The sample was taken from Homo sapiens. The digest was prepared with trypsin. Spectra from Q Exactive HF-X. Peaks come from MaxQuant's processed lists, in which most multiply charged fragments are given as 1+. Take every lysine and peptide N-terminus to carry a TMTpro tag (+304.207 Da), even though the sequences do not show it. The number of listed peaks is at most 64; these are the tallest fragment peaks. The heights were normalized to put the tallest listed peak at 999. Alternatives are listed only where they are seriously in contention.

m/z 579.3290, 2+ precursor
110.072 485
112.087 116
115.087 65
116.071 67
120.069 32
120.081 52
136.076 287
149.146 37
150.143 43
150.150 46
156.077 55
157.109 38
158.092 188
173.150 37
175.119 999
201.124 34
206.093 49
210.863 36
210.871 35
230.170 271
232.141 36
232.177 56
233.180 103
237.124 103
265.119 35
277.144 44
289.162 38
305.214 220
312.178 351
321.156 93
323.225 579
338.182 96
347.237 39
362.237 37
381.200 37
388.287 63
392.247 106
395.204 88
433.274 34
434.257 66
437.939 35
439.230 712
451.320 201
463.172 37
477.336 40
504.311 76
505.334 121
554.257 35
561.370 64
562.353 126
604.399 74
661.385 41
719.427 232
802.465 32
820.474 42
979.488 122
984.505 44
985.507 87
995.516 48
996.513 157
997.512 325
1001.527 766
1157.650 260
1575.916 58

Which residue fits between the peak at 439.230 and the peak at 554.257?
The spacing comes out at 115.027. That corresponds to aspartate (D), residue mass 115.027.

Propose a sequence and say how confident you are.
SLVDTYR (99%)

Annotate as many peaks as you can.
- immonium R-NH3, 112.087
- immonium Y, 136.076
- y1-H2O+, 157.109
- y1-NH3+, 158.092
- y1+, 175.119
- tag ion, 305.214
- y2-NH3+, 321.156
- y2+, 338.182
- b1+, 392.247
- y3+, 439.230
- a2+, 477.336
- b2+, 505.334
- y4+, 554.257
- b3+, 604.399
- b4+, 719.427
- b5-H2O+, 802.465
- b5+, 820.474
- prec+, 1157.650

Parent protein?
Nuclear factor NF-kappa-B p100 subunit (NFKB2, Q00653), residues 802 to 808.

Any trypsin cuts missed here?
No missed sites.

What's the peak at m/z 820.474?
Identity of m/z 820.474: b5+ - the first 5 residues (SLVDT), charge 1+.